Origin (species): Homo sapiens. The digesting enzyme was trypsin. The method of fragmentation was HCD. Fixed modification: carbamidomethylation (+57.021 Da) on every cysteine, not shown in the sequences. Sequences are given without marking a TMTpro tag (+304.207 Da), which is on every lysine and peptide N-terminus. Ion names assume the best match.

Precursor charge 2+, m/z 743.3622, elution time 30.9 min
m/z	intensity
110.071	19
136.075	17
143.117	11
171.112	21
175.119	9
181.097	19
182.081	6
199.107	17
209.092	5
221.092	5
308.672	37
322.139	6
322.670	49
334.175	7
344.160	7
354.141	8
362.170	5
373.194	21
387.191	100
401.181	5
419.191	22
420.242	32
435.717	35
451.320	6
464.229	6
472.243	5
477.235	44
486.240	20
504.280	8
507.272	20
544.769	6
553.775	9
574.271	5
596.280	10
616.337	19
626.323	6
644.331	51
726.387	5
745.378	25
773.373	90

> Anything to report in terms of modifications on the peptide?
Modifications to report: none.

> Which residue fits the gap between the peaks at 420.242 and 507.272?
Peak-to-peak difference 87.030; matches serine (S), residue mass 87.032.

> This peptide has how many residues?
10 residues in total.

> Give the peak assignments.
immonium H	110.071
immonium Y	136.075
int GI-28	143.117
int GI	171.112
int PT-18	181.097
y1	182.081
int PT	199.107
int YG	221.092
int TYG	322.139
y3-18	334.175
int PTY-18	344.160
int SHE	354.141
int PTY	362.170
int PTYG	419.191
b1	420.242
b5^2	435.717
b6-18^2	477.235
b6^2	486.240
b2	507.272
b8^2	596.280
a3	616.337
b3-18	626.323
b3	644.331
a4	745.378
b4	773.373

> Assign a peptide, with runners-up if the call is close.
DSHEPTYGIY
Posterior probability: 99%

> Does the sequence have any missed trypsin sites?
None present.

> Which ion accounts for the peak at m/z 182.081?
m/z 182.081, ion y1, the last residue (Y), charge 1+.